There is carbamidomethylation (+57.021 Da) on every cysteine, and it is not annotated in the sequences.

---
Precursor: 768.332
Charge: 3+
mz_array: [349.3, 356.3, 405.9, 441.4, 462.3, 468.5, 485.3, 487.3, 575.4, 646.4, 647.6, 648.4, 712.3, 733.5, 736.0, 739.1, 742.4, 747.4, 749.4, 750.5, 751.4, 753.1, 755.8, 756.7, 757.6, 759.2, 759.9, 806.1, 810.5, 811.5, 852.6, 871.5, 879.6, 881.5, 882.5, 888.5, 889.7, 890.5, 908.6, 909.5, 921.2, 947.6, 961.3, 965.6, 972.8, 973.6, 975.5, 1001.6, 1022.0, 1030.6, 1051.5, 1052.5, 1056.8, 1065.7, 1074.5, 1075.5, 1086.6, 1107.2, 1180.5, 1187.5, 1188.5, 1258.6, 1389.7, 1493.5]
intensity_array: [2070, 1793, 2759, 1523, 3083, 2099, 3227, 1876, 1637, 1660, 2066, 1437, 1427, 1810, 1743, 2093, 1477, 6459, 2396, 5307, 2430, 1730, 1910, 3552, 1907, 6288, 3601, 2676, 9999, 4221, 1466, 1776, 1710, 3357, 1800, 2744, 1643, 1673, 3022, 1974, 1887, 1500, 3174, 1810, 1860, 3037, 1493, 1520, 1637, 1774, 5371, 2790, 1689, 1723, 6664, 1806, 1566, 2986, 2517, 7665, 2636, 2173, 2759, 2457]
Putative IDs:
1. DWDEEMDGEWEAPLIENPK: 90%
Monoisotopic mass: 2301.9736 Da; Matched intensity: 34%; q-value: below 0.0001; Measured neutral mass: 2301.974 Da; Order not fixed by the main ion series: D1-W2, D3-E4, E5-M6, G8-E9, P13-L14, P18-K19
Ion assignments: y7++ at 405.9 | y8++ at 441.4 | y4 at 487.3 | b10++ at 647.6 | b12++ at 747.4 | y13++ at 749.4 | b6 or y14-H2O++ at 806.1 | y7 at 810.5 | y7 M+1 at 811.5 | b14++ at 852.6 | y15++ at 879.6 | y8 at 881.5 | y8 M+1 at 882.5 | b15++ at 908.6 | b7 at 921.2 | b16++ at 973.6 | y17++ at 1001.6 | b17++ at 1030.6 | b9 at 1107.2 | b12 at 1493.5

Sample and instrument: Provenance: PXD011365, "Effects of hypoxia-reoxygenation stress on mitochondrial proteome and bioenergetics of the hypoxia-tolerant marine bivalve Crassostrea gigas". The material is from Magallana gigas. Experimental condition: material: gill mitochondria; extract: phosphoprotein-enriched mitochondrial proteins. Digestion enzyme: trypsin. Fragment masses are of low resolution, good to about 0.5 m/z.